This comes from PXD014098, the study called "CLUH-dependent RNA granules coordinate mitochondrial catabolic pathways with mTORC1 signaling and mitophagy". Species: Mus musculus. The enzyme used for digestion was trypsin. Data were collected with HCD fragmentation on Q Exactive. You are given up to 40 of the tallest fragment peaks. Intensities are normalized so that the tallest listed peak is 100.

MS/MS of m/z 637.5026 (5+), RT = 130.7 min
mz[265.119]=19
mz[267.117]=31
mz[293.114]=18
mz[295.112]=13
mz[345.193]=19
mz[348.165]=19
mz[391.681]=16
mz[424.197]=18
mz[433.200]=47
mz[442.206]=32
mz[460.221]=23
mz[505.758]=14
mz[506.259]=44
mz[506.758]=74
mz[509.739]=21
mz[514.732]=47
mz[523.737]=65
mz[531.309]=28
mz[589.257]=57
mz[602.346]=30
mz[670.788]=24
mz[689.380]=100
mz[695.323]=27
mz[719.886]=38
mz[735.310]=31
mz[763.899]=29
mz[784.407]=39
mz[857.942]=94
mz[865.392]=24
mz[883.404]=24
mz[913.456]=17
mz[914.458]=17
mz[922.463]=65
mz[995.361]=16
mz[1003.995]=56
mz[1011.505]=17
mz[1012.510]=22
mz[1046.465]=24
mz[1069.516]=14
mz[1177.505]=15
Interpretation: SHRDAGASTYMYEFEYRPSFVSAMRPK
Assignment confidence: probable, 90%
Next best: none close
Elemental formula: C141H207N39O42S2
Calculated monoisotopic mass: 3182.4702 Da
Precursor mass error: +2.0 ppm
Protein: Carboxylesterase 1D (Ces1d, Q8VCT4)
Residues: 434-460
Taxon: Mus musculus
Measured neutral mass: 3182.477 Da
Peak labels: internal-TY = 265.119 | internal-YM-CO = 267.117 | internal-YE = 293.114 | internal-YM = 295.112 | y6^2+ = 345.193 | b7^2+ = 348.165 | b8^2+ = 391.681 | b9-H2O^2+ = 433.200 | b9^2+ = 442.206 | b10-H2O^2+ = 514.732 | b10^2+ = 523.737 | y4 = 531.309 | b11^2+ = 589.257 | y5 = 602.346 | b12^2+ = 670.788 | y6 = 689.380 | b7 = 695.323 | y12^2+ = 719.886 | b13^2+ = 735.310 | y13^2+ = 784.407 | y14^2+ = 857.942 | b9-H2O = 865.392 | b9 = 883.404 | y15-H2O^2+ = 913.456 | y15^2+ = 922.463 | y16^2+ = 1003.995 | b10 = 1046.465 | y17^2+ = 1069.516 | b11 = 1177.505